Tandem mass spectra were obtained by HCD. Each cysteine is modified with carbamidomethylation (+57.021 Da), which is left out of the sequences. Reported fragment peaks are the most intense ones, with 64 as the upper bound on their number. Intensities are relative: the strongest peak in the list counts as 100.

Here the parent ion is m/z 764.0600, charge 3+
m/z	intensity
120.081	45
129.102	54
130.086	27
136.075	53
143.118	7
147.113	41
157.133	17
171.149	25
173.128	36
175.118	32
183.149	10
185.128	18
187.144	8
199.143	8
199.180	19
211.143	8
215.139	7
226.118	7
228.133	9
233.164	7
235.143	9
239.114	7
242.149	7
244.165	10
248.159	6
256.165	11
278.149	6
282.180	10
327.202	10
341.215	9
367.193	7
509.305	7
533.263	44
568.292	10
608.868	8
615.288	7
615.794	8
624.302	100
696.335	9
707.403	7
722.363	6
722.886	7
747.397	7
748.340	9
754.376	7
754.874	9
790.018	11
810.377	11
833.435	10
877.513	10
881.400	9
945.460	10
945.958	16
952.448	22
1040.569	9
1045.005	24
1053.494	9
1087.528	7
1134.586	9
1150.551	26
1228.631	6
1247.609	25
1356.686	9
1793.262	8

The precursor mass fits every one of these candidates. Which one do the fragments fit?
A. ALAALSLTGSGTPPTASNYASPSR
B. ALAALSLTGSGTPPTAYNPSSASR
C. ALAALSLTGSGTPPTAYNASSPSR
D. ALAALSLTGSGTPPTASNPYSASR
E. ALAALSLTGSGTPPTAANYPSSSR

E, which is ALAALSLTGSGTPPTAANYPSSSR. How many b and y ions does each candidate match? 10 for A, 10 for B, 11 for C, 10 for D and 13 for E.

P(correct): 99%
Marked peaks: immonium Y = 136.075 | a2 = 157.133 | y1 = 175.118 | b2 = 185.128 | internal-LT-CO = 187.144 | internal-LT = 215.139 | b3 = 256.165 | b4 = 327.202 | b6-H2O = 509.305 | y5 = 533.263 | y12-H2O^2 = 615.288 | y12-NH3^2 = 615.794 | y12^2 = 624.302 | y6 = 696.335 | y7 = 810.377 | y8 = 881.400 | y9 = 952.448 | y22-NH3^2 = 1045.005 | y10 = 1053.494 | y11 = 1150.551 | y12 = 1247.609